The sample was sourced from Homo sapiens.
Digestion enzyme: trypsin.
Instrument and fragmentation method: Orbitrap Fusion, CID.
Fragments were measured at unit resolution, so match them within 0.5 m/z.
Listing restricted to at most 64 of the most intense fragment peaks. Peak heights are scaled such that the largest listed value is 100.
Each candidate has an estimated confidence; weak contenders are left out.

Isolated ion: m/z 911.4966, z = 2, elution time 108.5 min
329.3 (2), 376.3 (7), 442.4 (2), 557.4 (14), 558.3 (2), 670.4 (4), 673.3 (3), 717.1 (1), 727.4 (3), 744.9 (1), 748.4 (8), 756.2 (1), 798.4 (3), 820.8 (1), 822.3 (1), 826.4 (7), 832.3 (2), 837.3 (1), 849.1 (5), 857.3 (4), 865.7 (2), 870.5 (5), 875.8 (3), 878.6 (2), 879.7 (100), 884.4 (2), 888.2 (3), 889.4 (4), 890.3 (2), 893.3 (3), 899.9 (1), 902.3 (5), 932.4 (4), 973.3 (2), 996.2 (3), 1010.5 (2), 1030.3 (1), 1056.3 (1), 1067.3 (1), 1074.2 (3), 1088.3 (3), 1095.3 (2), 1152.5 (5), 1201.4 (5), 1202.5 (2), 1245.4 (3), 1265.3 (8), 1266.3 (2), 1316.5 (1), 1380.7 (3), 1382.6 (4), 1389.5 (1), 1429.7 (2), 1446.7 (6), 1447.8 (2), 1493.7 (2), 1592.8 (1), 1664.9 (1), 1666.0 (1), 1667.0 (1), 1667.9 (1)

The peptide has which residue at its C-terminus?
The residue is lysine (K).

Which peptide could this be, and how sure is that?
[TMT6plex]-VIDLGVM[Oxidation]TPC[Carbamidomethyl]DK[TMT6plex]
Probability: 99%

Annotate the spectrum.
b1 329.3
y1 376.3
b2 442.4
b3 557.4
b3 isotope 558.3
b4 670.4
b5 727.4
y4 748.4
a6 798.4
b6 826.4
y8 1152.5
y10 1380.7
b11 1446.7
b11 isotope 1447.8
y11 1493.7